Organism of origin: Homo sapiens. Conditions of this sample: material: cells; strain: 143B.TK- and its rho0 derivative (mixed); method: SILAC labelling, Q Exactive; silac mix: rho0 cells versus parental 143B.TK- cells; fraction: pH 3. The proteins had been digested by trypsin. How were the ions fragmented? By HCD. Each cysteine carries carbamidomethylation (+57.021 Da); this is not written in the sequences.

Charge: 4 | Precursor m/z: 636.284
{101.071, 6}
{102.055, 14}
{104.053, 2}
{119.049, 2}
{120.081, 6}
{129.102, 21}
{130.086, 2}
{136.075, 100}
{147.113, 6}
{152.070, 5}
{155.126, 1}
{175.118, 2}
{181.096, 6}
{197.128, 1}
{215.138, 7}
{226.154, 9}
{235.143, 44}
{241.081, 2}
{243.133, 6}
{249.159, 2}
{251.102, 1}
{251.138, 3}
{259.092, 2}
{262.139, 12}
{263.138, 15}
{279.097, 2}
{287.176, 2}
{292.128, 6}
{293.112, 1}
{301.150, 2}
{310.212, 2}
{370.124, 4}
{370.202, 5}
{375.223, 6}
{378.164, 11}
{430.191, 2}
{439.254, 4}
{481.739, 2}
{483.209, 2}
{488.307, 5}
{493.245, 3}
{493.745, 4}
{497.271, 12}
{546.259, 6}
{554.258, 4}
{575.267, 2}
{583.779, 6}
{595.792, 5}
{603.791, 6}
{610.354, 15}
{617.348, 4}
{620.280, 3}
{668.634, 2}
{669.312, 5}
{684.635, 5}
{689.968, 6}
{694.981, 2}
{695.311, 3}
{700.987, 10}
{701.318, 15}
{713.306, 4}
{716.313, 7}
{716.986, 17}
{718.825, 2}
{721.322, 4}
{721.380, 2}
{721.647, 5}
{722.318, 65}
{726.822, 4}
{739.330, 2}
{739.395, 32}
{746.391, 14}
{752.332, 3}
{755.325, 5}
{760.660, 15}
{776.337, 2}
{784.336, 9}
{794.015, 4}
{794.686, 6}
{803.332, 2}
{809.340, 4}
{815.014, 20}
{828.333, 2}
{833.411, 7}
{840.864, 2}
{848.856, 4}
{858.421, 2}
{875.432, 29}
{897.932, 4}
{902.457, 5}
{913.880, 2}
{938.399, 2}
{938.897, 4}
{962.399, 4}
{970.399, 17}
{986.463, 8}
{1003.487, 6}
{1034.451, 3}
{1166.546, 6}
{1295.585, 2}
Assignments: y1 (175.12), y4^2 (287.18), y7^2 (481.74), y8^2 (546.26), y9^2 (595.79), y10^2 (669.31), y11^2 (726.82), y12^2 (784.34), y13^2 (848.86), y15^2 (970.40), y16^2 (1034.45), y16^3 (689.97), y17^3 (722.32), y18^3 (760.66), y19^3 (815.01), b2 (263.14), b3 (378.16), y15-64^2 (938.40), a2 (235.14), p-64^4 (620.28), int. PK (226.15), int. EE-18 (241.08), int. YD-28 (251.10), int. EE (259.09), int. YD (279.10), int. PKNEED (713.31), immonium E (102.06), immonium M (104.05), immonium Y (136.08)
Peptide call: VYDPKNEEDDM(ox)VEMEEERLR
Assignment confidence: highly likely, 85%
Also possible: VYDPKNEEDDMVEM(ox)EEERLR (less likely, 15%)
Calculated mass: 2541.0999 Da | Share of listed intensity explained: 48% | Protein: Nucleobindin-2 (NUCB2, P80303) | Location: 277-296 | Protein's organism: Homo sapiens | Measured neutral mass: 2541.107 Da | Residues the ladder does not order: N6-E7, M14-E16, E17-L19